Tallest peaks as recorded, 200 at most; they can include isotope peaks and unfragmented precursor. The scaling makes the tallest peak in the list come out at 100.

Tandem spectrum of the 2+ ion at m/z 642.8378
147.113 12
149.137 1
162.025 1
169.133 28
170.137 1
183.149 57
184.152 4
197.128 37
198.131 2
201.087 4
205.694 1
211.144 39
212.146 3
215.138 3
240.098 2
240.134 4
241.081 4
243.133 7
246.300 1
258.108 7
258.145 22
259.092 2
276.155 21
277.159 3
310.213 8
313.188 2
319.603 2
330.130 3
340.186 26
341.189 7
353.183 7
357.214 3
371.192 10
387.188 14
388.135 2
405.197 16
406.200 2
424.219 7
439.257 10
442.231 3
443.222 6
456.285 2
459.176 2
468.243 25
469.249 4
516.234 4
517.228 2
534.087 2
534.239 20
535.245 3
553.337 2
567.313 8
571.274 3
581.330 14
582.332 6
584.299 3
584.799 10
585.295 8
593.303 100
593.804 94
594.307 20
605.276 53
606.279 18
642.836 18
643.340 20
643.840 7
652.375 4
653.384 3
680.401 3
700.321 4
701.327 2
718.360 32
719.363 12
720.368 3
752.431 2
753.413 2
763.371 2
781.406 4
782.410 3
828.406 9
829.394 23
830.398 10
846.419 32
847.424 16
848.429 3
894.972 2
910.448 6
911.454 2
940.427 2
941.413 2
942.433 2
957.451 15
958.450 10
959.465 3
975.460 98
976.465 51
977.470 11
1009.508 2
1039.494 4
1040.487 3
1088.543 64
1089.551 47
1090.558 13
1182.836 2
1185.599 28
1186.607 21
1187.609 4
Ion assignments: 593.303 y10(2+); 975.460 y8; 593.804 y10(2+) M+1; 1088.543 y9; 183.149 internal PL-CO; 605.276 y5; 976.465 y8 M+1; 1089.551 y9 M+1; 211.144 internal PL; 197.128 b2; 718.360 y6; 846.419 y7; 1185.599 y10; 169.133 a2; 340.186 internal PLE; 468.243 internal PLEQ; 829.394 y7-NH3; 258.145 y2-H2O; 1186.607 y10 M+1; 276.155 y2; 534.239 y4; 594.307 y10(2+) M+2; 643.340 precursor(2+) M+1; 606.279 y5 M+1; 642.836 precursor(2+); 405.197 y3; 847.424 y7 M+1; 957.451 y8-H2O; 581.330 internal PLEQI; 387.188 y3-H2O; 1090.558 y9 M+2; 147.113 y1; 719.363 y6 M+1; 977.470 y8 M+2; 830.398 y7-NH3 M+1; 958.450 y8-H2O M+1; 371.192 internal LEQ; 439.257 b4; 828.406 y7-H2O; 567.313 b5; 310.213 b3; 643.840 precursor(2+) M+2; 353.183 internal LEQ-H2O; 341.189 internal PLE M+1; 258.108 internal EQ; 243.133 internal LE; 582.332 internal PLEQI M+1; 201.087 internal AE; 516.234 y4-H2O; 241.081 internal EE-H2O; 469.249 internal PLEQ M+1; 184.152 internal PL-CO M+1; 1187.609 y10 M+2; 330.130 internal AEE; 680.401 b6; 215.138 internal LE-CO; 584.299 y10-H2O(2+); 848.429 y7 M+2; 277.159 y2 M+1; 212.146 internal PL M+1; 535.245 y4 M+1; 442.231 internal EQIA; 720.368 y6 M+2; 198.131 b2 M+1; 240.098 internal EQ-H2O; 259.092 internal EE; 388.135 internal EEE; 406.200 y3 M+1; 313.188 internal QIA; 170.137 a2 M+1
Shortlist: {"VPLEQIAEEEK": "99%"}
PTMs: none
Mass error: +0.1 ppm
Share of listed intensity explained: 92%
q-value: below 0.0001
Measured neutral mass: 1283.661 Da
Stretches of unproven order: none

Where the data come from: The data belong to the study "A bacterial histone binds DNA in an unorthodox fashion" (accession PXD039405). Sample conditions: organism: Bdellovibrio bacteriovorus; material: cells; extract: whole cell extract; method: Q Exactive, HCD, 120 min gradient. The peptides come from proteins digested with trypsin. Fragmentation was carried out by HCD.